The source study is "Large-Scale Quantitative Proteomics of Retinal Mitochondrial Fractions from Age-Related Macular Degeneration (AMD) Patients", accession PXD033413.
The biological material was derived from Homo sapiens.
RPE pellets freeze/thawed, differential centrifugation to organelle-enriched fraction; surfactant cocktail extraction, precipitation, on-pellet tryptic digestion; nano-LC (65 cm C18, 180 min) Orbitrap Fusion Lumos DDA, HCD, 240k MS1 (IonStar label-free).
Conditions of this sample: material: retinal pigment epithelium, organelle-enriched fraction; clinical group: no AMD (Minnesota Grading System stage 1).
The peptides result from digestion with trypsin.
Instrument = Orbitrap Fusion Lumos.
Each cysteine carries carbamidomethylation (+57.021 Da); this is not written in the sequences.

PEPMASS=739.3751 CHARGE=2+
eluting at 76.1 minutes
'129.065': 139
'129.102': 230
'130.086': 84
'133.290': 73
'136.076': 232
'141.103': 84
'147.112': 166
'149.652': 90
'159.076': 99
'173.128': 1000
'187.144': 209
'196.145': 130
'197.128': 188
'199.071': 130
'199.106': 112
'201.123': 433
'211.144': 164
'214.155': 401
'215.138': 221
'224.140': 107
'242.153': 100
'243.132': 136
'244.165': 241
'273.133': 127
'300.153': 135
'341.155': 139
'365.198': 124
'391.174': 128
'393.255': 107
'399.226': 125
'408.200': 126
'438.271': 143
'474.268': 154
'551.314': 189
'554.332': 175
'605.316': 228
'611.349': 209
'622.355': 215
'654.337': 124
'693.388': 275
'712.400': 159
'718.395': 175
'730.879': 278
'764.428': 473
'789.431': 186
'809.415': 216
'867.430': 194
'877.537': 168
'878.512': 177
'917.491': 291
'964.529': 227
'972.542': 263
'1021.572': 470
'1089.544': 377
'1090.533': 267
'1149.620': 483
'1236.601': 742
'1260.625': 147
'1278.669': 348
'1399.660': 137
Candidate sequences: {"QIFGDQALMRPTT": 0.99}
Formula: C64H104N18O20S | Calculated monoisotopic mass: 1476.7395 Da | Error: -2.6 ppm | Explained intensity: 22% | Bond coverage: 7 of 12 | Protein: Regulator of MON1-CCZ1 complex (RMC1, Q96DM3) | Taxon: Homo sapiens | Precursor neutral mass: 1476.736 Da | Specificity: one end was not made by the enzyme | Residues the ladder does not order: Q1-I2, G4-D5, R10-T13
Peak annotations: y11 1236.601 | a2 214.155 | y10 1089.544 | y8 917.491 | y5 605.316 | y7 789.431 | y6 718.395 | y4 474.268 | y3-18 300.153 | b2-18 224.140 | b2 242.153